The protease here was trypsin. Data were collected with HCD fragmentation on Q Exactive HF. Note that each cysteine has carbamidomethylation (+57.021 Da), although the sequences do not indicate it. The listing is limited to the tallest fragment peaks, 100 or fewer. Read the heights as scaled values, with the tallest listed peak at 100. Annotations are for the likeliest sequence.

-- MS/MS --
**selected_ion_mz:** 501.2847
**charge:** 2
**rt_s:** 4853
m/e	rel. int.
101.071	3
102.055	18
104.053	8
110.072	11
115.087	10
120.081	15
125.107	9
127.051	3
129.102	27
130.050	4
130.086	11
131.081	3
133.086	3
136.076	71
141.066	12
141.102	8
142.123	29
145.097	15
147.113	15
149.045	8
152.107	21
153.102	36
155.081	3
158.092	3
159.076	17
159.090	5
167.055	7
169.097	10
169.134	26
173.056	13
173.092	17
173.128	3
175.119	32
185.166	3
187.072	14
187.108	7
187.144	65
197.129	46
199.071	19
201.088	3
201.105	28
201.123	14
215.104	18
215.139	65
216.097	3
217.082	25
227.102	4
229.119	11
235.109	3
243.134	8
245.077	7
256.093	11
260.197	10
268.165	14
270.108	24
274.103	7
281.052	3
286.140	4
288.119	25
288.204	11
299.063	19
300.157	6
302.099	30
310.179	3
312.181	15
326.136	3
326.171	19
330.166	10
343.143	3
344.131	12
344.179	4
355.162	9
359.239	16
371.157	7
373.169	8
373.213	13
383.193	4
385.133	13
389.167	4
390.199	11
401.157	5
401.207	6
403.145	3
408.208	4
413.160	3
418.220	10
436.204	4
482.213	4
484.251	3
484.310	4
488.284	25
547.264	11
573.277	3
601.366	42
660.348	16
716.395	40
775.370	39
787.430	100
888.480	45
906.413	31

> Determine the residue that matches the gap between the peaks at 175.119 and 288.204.
The gap amounts to 113.085; the matching residue is leucine or isoleucine (L/I) at residue mass 113.084.

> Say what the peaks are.
E immonium 102.055, y1-NH3+ 158.092, y1+ 175.119, a2+ 187.144, b2-H2O+ 197.129, b2+ 215.139, b3-H2O+ 268.165, int. TAD-H2O 270.108, int. TAD 288.119, y2+ 288.204, int. ADL 300.157, y3+ 359.239, b4-H2O+ 383.193, b4+ 401.207, y4+ 488.284, y5+ 601.366, y6+ 716.395, y7+ 787.430, y8+ 888.480

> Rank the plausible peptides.
* LTADLEALR, probability 99%

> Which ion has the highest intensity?
The identity of the m/z 787.430 peak is y7+: the last 7 residues (ADLEALR), charge 1+.